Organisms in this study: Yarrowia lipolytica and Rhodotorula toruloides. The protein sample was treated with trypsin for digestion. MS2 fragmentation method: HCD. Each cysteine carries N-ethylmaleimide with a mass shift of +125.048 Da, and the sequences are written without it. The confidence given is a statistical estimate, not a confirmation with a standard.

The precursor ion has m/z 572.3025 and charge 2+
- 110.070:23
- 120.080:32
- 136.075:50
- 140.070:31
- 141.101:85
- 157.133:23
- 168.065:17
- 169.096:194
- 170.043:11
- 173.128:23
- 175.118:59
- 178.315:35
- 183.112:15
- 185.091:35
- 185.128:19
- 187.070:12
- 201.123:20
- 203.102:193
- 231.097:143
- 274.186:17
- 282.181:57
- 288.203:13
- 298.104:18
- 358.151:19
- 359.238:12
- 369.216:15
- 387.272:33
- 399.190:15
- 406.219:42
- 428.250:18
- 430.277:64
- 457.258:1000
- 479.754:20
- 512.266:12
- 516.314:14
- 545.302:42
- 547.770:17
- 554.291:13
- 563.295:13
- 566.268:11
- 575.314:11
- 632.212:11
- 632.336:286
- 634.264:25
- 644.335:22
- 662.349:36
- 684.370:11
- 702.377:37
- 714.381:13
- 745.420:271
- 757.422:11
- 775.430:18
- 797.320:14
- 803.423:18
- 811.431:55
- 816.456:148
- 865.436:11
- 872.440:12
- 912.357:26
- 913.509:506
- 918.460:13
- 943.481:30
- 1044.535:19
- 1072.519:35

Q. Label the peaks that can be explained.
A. 175.118 is y1, 359.238 is y3, 430.277 is y4, 545.302 is y5, 632.336 is y6, 745.420 is y7, 816.456 is y8, 913.509 is y9, 457.258 is y9 2+, 231.097 is b2, 399.190 is b4, 512.266 is b5, 203.102 is a2, 563.295 is prec-H2O 2+, 141.101 is int. PA-CO, 157.133 is int. AI-CO, 169.096 is int. PA, 173.128 is int. IS-CO, 183.112 is int. IS-H2O, 185.128 is int. AI, 187.070 is int. DA, 201.123 is int. IS, 282.181 is int. PAI

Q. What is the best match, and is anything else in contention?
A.
1. TEPAISDALAR: secure, 99%
Further peaks fit a co-eluting peptide: YGHFEYDTEGEIVR/3 at m/z 572.26, with 274.186 is y2, 358.151 is b3, 387.272 is y3, 516.314 is y4, 634.264 is b5, 702.377 is y6, 797.320 is b6, 803.423 is y7, 912.357 is b7